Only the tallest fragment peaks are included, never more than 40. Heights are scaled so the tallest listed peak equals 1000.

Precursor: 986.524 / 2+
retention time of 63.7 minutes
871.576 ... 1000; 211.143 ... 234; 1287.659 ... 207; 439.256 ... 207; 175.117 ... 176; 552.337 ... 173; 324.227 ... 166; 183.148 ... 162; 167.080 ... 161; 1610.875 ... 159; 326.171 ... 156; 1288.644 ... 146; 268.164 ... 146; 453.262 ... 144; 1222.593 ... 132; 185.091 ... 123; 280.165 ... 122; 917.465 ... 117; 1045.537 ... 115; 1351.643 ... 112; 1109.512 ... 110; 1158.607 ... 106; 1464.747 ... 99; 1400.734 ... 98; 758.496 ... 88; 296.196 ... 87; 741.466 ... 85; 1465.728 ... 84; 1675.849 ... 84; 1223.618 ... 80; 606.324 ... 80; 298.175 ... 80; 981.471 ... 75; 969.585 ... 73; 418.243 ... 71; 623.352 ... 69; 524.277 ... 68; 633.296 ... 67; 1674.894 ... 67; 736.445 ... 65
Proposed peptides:
1. PSLPLLELQDIM[+15.9949]TSVSGR (0.99)
Modified residues: oxidation on M12 | Molecular formula: C85H146N22O29S | Protein: Acetyl-CoA carboxylase 1 (Acaca, Q5SWU9) | Residues: 891-908 | Taxon: Mus musculus | Cleavage: one end was not made by the enzyme
Assigned peaks:
m/z 175.12: y1+
m/z 418.24: y4+
m/z 606.32: y6+
m/z 981.47: y9+
m/z 1109.51: y10+
m/z 1222.59: y11+
m/z 1351.64: y12+
m/z 1464.75: y13+
m/z 1674.89: y15+
m/z 185.09: b2+
m/z 298.18: b3+
m/z 917.47: y9-CH4SO+
m/z 1158.61: y11-CH4SO+
m/z 1400.73: y13-CH4SO+
m/z 1610.88: y15-CH4SO+
m/z 167.08: b2-H2O+
m/z 280.17: b3-H2O+
m/z 324.23: int LPL

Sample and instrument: In terms of species, the sample is from Mus musculus. Sample conditions: strain: HEK293T; material: immunoprecipitate from cells. Digestion enzyme: trypsin. Instrument = Orbitrap Fusion Lumos; fragmentation = HCD.